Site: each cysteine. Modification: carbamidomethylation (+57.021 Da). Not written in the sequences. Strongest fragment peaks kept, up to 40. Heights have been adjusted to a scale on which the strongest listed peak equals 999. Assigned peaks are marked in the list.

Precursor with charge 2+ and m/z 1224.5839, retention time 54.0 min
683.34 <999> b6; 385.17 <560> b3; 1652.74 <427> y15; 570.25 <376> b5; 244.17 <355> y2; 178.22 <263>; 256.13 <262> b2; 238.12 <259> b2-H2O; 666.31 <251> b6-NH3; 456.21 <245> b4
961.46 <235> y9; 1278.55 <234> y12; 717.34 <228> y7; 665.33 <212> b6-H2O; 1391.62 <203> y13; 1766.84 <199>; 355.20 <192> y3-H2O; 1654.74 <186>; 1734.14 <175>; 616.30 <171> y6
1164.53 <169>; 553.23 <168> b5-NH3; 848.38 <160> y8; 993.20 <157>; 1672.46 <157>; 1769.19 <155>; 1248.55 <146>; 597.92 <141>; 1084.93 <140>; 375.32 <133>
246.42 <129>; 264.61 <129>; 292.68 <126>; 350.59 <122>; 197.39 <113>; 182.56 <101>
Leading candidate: (+42.01)-VNEANLIFNIDSDLMTGADEPK
Match probability: 0.85
Could also be: none found
Modified residues: acetylation on the N-terminus
Formula: C105H166N26O39S
Precursor error: +0.3 ppm
Share of listed intensity explained: 67%
Bond coverage: 13 of 21
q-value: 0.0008
Source protein: Hypothetical lipoprotein (Fjoh_0823, A5FLQ8)
Organism: Flavobacterium johnsoniae
Neutral mass: 2447.153 Da

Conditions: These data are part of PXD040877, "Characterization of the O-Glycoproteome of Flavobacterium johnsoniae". In terms of species, the sample is from Flavobacterium johnsoniae UW101. Sample conditions: strain: UW101; extract: SDS-PAGE gel bands, trypsin digest. The peptides result from digestion with trypsin. The data come from Orbitrap Fusion Lumos.